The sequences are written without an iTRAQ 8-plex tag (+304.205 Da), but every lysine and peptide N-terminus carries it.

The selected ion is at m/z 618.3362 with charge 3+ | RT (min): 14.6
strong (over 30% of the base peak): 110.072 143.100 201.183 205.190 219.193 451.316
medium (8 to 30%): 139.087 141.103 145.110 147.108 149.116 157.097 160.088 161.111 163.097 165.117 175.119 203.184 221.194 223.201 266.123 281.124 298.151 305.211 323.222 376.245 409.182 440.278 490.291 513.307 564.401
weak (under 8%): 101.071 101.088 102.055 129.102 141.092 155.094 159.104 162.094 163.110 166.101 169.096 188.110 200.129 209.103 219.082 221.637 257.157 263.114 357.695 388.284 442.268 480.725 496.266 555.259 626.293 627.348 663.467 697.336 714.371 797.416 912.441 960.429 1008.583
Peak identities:
451.316 y1
564.401 y2
663.467 y3
1008.583 y6
376.245 b1
490.291 b2
627.348 b3
357.695 b4++
480.725 b6++
102.055 E immonium
110.072 H immonium
305.211 tag ion
Peptide call: ANHSMDTEVLK
Estimated confidence: 99%
Molecular formula: C65[13C]14H133N21[15N]2O25S
Source protein: AP-2 complex subunit alpha (A0A3Q1FPB4)
Measured neutral mass: 1851.987 Da

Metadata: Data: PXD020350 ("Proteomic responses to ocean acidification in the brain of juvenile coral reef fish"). Species sampled: Acanthochromis polyacanthus. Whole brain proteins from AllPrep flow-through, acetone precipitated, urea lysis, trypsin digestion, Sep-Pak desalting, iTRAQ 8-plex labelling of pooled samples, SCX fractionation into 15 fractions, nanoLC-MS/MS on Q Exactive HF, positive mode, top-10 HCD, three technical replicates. Sample details: material: whole brain; time: juvenile, 5 weeks old; extract: protein, tryptic peptides, SCX fractionated; mixed channels: control and elevated CO2 (short-term, long-term, inter-generational) for sensitive and tolerant parental phenotypes. Digestion: trypsin. Measured on Q Exactive HF.